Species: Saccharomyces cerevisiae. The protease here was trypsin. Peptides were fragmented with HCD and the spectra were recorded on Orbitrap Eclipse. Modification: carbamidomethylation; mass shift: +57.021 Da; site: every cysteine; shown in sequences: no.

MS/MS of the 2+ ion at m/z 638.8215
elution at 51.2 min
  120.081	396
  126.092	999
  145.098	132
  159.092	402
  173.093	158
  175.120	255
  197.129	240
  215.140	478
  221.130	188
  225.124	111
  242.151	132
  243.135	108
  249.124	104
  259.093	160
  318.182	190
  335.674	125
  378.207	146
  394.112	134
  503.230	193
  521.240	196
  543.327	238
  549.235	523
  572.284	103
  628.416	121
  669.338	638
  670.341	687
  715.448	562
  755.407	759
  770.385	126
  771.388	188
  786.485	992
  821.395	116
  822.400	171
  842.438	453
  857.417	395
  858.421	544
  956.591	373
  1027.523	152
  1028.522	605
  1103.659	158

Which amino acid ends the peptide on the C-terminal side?
It is arginine (R).

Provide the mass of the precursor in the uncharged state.
1275.628 Da = 2 × (m/z − 1.00728).

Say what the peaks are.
{"y1 +R": 175.120, "y5": 543.327, "y7 +PD": 755.407, "y7(2+)": 378.207, "y8 +S": 842.438, "y9 +W": 1028.522, "b2 +FT": 249.124, "a2": 221.130, "imm F": 120.081, "imm W": 159.092}

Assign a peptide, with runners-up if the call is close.
FTWSPDTAPVR [0.99]

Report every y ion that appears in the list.
y1, y5, y7, y8 and y9.

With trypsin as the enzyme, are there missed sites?
Count: 0.

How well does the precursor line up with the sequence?
That is an error of +2.9 ppm, since the calculated m/z is 638.8197.